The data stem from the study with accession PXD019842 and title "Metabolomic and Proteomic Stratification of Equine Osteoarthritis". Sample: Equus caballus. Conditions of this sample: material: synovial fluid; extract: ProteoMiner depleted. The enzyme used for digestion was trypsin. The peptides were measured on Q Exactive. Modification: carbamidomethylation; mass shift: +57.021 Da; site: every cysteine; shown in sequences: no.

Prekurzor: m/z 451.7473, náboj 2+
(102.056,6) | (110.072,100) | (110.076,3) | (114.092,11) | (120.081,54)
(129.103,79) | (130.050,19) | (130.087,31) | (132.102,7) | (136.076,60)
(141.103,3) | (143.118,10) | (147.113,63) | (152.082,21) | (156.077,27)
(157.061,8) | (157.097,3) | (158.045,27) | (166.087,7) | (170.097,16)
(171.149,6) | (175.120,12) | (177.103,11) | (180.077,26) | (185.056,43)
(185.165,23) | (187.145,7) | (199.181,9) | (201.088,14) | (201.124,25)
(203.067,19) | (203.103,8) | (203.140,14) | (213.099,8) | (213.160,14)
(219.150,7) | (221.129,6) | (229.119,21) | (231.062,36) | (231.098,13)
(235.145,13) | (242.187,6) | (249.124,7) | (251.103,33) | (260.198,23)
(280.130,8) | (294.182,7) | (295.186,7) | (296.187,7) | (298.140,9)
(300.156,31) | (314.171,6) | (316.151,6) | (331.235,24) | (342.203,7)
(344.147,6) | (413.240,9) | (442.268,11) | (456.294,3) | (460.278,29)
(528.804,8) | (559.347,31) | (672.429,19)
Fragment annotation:
ion	m/z
y1-H2O	129.10
y1	147.11
y1-NH3	130.09
y5	559.35
y4	460.28
a2	201.12
y3	331.24
b2	229.12
y4-H2O	442.27
int. VEIA	413.24
int. VEI	342.20
int. VDV	314.17
b3	344.15
a1	102.06
a3	316.15
Putative IDs:
  EVDVEIAK	likely
  EALEELAK	unlikely
Another sequence also explains some of the peaks.
Precursor neutral mass: 901.480 Da